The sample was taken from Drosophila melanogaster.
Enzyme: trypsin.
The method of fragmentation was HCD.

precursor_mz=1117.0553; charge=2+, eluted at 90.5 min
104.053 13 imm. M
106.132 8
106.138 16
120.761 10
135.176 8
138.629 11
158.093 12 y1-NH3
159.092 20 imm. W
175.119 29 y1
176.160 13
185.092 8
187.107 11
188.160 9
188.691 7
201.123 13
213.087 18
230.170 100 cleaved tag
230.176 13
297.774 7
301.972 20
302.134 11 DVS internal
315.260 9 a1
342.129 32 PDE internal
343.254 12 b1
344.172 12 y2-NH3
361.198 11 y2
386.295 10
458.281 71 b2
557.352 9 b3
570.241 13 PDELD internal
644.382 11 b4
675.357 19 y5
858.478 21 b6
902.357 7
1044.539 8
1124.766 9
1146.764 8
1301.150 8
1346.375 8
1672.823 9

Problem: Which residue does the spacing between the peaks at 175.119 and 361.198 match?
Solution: Delta = 186.079; match: tryptophan (W) (residue mass 186.079).

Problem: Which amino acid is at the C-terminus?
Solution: Arginine [R].

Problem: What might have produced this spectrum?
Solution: [TMT6plex]-LDVSVDMPDELDLSNWR
Chance of being right: 0.99

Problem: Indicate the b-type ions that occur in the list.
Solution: b1, b2, b3, b4 and b6.

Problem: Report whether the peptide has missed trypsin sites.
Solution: No.

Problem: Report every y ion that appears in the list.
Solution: y1, y2 and y5.

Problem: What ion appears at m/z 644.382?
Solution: The signal at m/z 644.382 is annotated b4: the first 4 residues (LDVS), charge 1+.